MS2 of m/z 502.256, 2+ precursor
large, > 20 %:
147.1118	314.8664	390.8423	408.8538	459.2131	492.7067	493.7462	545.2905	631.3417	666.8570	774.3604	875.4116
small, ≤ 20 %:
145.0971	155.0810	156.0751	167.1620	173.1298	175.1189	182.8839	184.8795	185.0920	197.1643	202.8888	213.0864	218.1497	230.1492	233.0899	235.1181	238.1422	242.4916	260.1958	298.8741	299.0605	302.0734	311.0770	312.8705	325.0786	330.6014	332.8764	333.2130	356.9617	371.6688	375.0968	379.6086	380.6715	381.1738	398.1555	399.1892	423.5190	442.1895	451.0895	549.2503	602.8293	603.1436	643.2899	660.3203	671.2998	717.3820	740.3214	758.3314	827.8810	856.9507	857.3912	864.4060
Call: KTNDPDSVK (99%)
Molecular formula: C41H70N12O17
Backbone bonds with an ion: 7 of 8
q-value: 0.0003
Neutral mass: 1002.497 Da
Order taken from the database: P5-D6
Matched peaks: 147.1118 y1 | 230.1492 b2 | 333.2130 y3 | 399.1892 internal PDSV | 442.1895 b4-NH3 | 459.2131 b4 | 493.7462 precursor-NH3²⁺ | 545.2905 y5 | 643.2899 y6-NH3 | 660.3203 y6 | 671.2998 b6 | 740.3214 b7-H2O | 758.3314 b7 | 774.3604 y7 | 857.3912 b8 | 875.4116 y8

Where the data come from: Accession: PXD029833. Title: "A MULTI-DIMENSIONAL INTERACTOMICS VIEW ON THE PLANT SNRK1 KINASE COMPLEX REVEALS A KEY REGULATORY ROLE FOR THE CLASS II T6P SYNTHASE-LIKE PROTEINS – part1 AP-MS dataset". The biological material was derived from Arabidopsis thaliana. Digestion enzyme: trypsin.